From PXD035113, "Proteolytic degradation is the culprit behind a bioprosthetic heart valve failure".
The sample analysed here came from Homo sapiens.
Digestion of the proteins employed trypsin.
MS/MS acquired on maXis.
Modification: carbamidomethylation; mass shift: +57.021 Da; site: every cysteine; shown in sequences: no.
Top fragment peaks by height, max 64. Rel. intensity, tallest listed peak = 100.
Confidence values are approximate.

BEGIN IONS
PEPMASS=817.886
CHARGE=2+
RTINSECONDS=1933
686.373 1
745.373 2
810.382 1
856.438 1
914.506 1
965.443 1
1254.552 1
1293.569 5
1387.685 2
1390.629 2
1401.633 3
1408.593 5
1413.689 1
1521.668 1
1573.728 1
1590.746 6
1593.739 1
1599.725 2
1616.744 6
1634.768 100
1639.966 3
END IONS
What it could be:
#1 LLDNWDSVTSTFSK, carrying a sodium ion in place of a proton (+21.982 Da) at an undetermined site 0.40
Observed mass: 1633.757 Da
Assigned peaks:
m/z 856.44: y8
m/z 965.44: b8
m/z 1254.55: b11
m/z 1293.57: y11
m/z 1401.63: b12
m/z 1408.59: y12
m/z 1521.67: y13
m/z 1634.77: p